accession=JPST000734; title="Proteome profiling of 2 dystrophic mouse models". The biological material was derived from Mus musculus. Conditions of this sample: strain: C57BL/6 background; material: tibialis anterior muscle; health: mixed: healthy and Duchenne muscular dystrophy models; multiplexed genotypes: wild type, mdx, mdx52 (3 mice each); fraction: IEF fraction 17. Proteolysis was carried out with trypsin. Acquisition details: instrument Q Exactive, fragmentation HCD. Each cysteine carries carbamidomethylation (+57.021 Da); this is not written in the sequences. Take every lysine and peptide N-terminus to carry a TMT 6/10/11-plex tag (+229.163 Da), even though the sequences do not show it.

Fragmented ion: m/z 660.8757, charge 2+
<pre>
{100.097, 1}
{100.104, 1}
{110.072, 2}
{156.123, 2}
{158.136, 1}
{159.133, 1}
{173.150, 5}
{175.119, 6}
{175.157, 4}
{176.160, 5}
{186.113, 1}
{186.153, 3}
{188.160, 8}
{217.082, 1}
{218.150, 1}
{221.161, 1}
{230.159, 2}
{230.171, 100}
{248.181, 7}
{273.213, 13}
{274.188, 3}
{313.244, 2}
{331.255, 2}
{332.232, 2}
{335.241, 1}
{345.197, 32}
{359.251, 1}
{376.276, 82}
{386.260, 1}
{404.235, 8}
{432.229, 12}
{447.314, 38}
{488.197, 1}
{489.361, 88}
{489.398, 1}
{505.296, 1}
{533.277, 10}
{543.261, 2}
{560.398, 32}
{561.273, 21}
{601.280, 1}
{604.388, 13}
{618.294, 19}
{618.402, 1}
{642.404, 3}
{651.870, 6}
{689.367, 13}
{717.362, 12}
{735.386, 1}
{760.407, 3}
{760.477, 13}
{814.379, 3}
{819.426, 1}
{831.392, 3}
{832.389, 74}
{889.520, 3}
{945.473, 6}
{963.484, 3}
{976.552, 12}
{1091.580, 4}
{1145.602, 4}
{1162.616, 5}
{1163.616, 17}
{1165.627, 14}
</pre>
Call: DSEGVDIK, firm, 99%
Mods: only the fixed ones
Formula: C51[13C]8H99N11[15N]2O20
Bonds covered: 7 of 7
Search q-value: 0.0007
Taxon: Mus musculus
Neutral mass: 1319.737 Da
Order not fixed by the main ion series: none
Assigned peaks: 230.171: cleaved tag; 489.361: y2; 376.276: y1; 832.389: b6; 345.197: b1; 561.273: b3; 618.294: b4; 689.367: a5; 604.388: y3; 760.477: y5; 432.229: b2; 717.362: b5; 976.552: y7; 533.277: a3; 404.235: a2; 945.473: b7; 651.870: parent-H2O++; 814.379: b6-H2O; 889.520: y6; 543.261: b3-H2O; 217.082: int SE; 359.251: y1-NH3